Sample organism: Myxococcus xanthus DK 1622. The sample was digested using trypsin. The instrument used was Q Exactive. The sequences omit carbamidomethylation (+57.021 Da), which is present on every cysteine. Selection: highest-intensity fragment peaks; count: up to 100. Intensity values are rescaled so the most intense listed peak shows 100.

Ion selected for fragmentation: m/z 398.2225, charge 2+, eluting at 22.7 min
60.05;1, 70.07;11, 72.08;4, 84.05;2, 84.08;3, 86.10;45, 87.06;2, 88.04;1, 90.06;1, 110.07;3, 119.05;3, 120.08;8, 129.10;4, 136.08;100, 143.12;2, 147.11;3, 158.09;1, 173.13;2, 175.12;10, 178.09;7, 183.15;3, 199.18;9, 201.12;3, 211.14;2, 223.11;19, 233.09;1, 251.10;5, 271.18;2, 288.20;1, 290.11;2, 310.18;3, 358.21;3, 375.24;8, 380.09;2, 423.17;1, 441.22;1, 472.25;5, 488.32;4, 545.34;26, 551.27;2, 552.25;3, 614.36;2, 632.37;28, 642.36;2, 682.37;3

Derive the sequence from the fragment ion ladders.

Precursor m/z = 398.2225, charge = 2+, neutral mass = 794.430 Da.

y-ion ladder, read starting at the C-terminus, from H2O plus a proton (19.018):
y1 175.12: +156.10 = R
y2 288.20: +113.08 = L/I
y3 375.24: +87.04 = S
y4 488.32: +113.08 = L/I
y5 545.34: +57.02 = G
y6 632.37: +87.03 = S
MH+ exceeds the last y ion by 163.07, corresponding to Y

Spectrum assigned to YSGISLR (calc. 794.429 Da). The masses do not tell L from I, so that choice is not read from the ladders.

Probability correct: 99%
Peaks accounted for: Imm-S (60.05); Imm-L/I (86.10); Imm-Y (136.08); y1-NH3 (158.09); internal IS-CO (173.13); y1 (175.12); internal IS (201.12); a2 (223.11); b2-H2O (233.09); b2 (251.10); y2-NH3 (271.18); y2 (288.20); b3-H2O (290.11); y3-NH3 (358.21); y3 (375.24); y4 (488.32); y5 (545.34); y6-H2O (614.36); y6 (632.37)